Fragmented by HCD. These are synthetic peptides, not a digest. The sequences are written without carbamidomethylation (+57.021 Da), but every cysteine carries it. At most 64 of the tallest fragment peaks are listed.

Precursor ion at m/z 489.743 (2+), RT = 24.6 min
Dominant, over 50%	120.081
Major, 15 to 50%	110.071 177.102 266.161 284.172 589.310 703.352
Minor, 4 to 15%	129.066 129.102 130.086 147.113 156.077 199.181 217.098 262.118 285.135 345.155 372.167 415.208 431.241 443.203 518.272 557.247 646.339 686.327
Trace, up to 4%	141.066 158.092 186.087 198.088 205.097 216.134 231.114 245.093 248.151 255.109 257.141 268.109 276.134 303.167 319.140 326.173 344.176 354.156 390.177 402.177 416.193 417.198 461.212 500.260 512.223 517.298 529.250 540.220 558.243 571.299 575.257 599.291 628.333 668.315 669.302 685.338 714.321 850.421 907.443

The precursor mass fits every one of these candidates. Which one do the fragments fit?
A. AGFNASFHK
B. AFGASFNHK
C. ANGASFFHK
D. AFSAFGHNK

Candidate A. Match counts for b and y ions: 12 for A, 5 for B, 5 for C and 2 for D.

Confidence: 99%
Interpreted peaks: 110.071: imm H; 120.081: imm F; 129.066: b2; 129.102: y1-H2O; 130.086: y1-NH3; 147.113: y1; 158.092: internal NA-CO; 177.102: internal GF-CO; 186.087: internal NA; 205.097: internal GF; 257.141: internal FH-CO; 262.118: internal FN; 266.161: y2-H2O; 276.134: b3; 284.172: y2; 285.135: internal FH; 319.140: internal GFN; 372.167: b4-H2O; 390.177: b4; 417.198: y7-NH3++; 431.241: y3; 443.203: b5-H2O; 461.212: b5; 500.260: y4-H2O; 518.272: y4; 571.299: y5-H2O; 589.310: y5; 685.338: y6-H2O; 686.327: y6-NH3; 703.352: y6; 850.421: y7; 907.443: y8